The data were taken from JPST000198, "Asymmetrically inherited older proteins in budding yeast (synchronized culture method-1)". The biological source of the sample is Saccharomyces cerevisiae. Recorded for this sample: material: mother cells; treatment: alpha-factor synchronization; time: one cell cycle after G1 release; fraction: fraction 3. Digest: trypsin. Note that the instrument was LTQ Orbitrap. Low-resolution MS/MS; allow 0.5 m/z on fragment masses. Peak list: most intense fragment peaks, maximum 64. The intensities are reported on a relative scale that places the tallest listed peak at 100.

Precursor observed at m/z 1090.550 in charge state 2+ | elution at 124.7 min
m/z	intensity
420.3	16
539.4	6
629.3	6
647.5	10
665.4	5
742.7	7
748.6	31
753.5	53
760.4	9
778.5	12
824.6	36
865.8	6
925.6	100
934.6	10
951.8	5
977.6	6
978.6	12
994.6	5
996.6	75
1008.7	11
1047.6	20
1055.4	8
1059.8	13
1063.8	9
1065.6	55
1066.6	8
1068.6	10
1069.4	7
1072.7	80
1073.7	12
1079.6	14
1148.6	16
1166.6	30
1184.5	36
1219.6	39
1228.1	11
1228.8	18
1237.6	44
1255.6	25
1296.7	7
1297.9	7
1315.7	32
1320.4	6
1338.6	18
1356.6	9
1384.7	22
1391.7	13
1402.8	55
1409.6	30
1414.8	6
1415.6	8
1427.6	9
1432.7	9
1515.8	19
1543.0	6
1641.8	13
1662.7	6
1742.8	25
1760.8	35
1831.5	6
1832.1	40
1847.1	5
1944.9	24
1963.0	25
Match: STVETFISSMTATADVLAMAK(+6)
Assignment confidence: 0.99
Close rivals: none in contention
PTMs: a heavy SILAC label on K21 | Formula: C87[13C]6H156N22O33S2 | Calculated mass: 2179.0848 Da | Share of listed intensity explained: 59% | Bond coverage: 9 of 20 | Protein match: Cytochrome b-c1 complex subunit Rieske, mitochondrial (RIP1, P08067) | Organism: Saccharomyces cerevisiae | Observed mass: 2179.085 Da | Stretches of unproven order: S1-F6, M10-T11, D15-V16, L17-K21
Matched peaks: 539.4 -> y5; 647.5 -> b6-H2O; 665.4 -> b6; 753.5 -> y7; 760.4 -> b7-H2O; 778.5 -> b7; 824.6 -> y8; 925.6 -> y9; 934.6 -> b9-H2O; 978.6 -> y10-H2O; 996.6 -> y10; 1065.6 -> b10-H2O; 1066.6 -> b10-H2O iso1; 1079.6 -> y11-H2O; 1166.6 -> b11-H2O; 1184.5 -> b11; 1228.8 -> y12; 1237.6 -> b12-H2O; 1255.6 -> b12; 1297.9 -> y13-H2O; 1315.7 -> y13; 1338.6 -> b13-H2O; 1356.6 -> b13; 1384.7 -> y14-H2O; 1402.8 -> y14; 1409.6 -> b14-H2O; 1427.6 -> b14; 1515.8 -> y15; 1641.8 -> b16